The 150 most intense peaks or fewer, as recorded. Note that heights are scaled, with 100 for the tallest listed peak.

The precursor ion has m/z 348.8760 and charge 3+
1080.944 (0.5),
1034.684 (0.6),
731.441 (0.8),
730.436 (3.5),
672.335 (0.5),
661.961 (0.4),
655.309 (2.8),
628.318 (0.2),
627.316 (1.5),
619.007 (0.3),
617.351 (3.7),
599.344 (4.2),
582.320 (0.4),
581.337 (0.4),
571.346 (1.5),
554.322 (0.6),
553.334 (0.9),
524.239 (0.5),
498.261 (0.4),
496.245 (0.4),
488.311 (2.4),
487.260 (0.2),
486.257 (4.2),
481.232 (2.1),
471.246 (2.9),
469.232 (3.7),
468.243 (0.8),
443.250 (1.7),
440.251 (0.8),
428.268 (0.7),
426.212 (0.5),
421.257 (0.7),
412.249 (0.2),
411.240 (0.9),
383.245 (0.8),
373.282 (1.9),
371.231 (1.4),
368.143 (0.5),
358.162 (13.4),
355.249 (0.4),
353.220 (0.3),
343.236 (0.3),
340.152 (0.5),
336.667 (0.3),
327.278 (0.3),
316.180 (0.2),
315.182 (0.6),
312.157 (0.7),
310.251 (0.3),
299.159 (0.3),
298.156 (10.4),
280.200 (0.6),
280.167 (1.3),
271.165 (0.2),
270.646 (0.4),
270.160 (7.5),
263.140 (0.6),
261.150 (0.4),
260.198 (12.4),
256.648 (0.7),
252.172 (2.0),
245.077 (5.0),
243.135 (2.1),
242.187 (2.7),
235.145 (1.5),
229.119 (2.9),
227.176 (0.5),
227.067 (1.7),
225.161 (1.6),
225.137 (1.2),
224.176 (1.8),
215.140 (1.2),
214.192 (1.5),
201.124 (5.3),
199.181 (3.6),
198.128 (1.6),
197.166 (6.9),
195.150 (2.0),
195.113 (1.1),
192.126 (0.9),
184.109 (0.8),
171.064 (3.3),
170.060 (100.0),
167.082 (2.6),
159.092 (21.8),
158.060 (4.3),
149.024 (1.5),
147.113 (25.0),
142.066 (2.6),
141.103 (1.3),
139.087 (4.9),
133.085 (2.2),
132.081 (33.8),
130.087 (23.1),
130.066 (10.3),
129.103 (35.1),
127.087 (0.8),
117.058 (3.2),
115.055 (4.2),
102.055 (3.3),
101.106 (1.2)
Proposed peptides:
- WKIEDIIK, probability 99%
Modifications: none | Formula: C50H81N11O13 | Theoretical neutral mass: 1043.6015 Da | Backbone bonds with an ion: 6 of 7
Annotation: {"101.106": "K immonium", "102.055": "E immonium", "129.103": "y1-H2O", "130.087": "y1-NH3", "147.113": "y1", "159.092": "W immonium", "242.187": "y2-H2O", "260.198": "y2", "270.646": "b4-NH3++", "298.156": "b2-NH3", "299.159": "b2-NH3 M+1", "315.182": "b2", "340.152": "internal IED-H2O", "353.220": "internal KIE-H2O", "358.162": "internal IED", "371.231": "internal KIE", "373.282": "y3", "411.240": "b3-NH3", "421.257": "y7-NH3++", "428.268": "b3", "471.246": "internal IEDI", "486.257": "internal KIED", "487.260": "internal KIED M+1", "488.311": "y4", "599.344": "y5-H2O", "617.351": "y5", "655.309": "b5-NH3", "672.335": "b5", "730.436": "y6", "731.441": "y6 M+1"}

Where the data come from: Conditions of this sample: material: cell pellet. Protease used: trypsin. Spectrometer: Q Exactive.